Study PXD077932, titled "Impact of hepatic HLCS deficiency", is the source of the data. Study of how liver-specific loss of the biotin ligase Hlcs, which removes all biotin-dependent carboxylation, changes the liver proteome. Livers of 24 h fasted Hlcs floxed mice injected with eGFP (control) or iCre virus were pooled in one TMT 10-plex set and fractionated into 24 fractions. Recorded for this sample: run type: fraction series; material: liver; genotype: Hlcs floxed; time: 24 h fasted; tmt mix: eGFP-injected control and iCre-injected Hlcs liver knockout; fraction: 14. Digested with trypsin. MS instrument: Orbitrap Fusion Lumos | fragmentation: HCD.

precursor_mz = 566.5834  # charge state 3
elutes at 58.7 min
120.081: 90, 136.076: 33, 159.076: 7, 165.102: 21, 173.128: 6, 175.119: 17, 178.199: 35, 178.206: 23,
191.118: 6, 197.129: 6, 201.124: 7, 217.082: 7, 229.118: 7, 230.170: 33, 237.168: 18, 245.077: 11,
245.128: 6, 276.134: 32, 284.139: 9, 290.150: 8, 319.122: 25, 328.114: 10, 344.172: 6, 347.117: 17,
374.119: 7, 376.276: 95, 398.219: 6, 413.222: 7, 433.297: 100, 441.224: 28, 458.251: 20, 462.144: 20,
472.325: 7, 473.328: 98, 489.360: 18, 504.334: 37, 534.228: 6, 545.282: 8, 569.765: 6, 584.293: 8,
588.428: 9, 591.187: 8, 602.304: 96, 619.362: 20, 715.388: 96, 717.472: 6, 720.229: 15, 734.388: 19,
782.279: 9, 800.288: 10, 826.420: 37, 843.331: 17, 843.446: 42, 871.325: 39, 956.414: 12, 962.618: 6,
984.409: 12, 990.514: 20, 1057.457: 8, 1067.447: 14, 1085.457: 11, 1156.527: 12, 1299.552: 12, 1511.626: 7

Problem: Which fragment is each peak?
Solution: {"230.17": "cleaved tag", "319.12": "a2", "347.12": "b2", "374.12": "int DEE", "376.28": "y1", "433.30": "y2", "462.14": "b3", "504.33": "y3", "591.19": "b4", "619.36": "y4", "720.23": "b5", "734.39": "y5"}

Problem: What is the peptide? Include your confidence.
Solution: C[Carbamidomethyl]WDEEMLDDAGK[TMT6plex] (secure)

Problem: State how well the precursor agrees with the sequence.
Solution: The calculated value is m/z 566.5831, and the resulting error is +0.5 ppm.